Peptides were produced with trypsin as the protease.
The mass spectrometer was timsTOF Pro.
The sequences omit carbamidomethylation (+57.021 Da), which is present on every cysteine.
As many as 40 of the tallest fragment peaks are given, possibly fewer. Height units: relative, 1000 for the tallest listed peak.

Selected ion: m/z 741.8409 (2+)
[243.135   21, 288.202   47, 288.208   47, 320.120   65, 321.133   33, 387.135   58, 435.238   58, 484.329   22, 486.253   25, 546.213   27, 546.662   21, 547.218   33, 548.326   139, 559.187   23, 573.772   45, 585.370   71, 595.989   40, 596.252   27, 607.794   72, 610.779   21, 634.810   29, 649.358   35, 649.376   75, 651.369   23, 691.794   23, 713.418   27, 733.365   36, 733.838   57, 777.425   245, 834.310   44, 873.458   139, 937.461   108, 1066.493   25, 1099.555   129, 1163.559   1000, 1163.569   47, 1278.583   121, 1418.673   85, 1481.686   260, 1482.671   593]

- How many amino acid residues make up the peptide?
  Length: 12 residues.

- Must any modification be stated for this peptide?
  Yes, the peptide bears oxidation on M10.

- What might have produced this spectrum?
  FGDPECQTLM(ox)LR (near certain)

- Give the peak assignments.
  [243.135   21 unassigned, 288.202   47 y2, 288.208   47 unassigned, 320.120   65 b3, 321.133   33 unassigned, 387.135   58 int(PEC), 435.238   58 y3, 484.329   22 unassigned, 486.253   25 unassigned, 546.213   27 b5, 546.662   21 unassigned, 547.218   33 unassigned, 548.326   139 y4, 559.187   23 unassigned, 573.772   45 y9-NH3++, 585.370   71 y5-CH4SO, 595.989   40 unassigned, 596.252   27 unassigned, 607.794   72 unassigned, 610.779   21 unassigned, 634.810   29 unassigned, 649.358   35 unassigned, 649.376   75 y5, 651.369   23 unassigned, 691.794   23 unassigned, 713.418   27 unassigned, 733.365   36 unassigned, 733.838   57 unassigned, 777.425   245 y6, 834.310   44 b7, 873.458   139 y7-CH4SO, 937.461   108 y7, 1066.493   25 y8, 1099.555   129 y9-CH4SO, 1163.559   1000 y9, 1163.569   47 unassigned, 1278.583   121 y10, 1418.673   85 unassigned, 1481.686   260 unassigned, 1482.671   593 precursor]

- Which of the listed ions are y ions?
  y2, y3, y4, y5, y6, y7, y8, y9 and y10.

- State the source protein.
  Phosphoribosylamine--glycine ligase (purD, Q9ABD2), residues 290 to 301.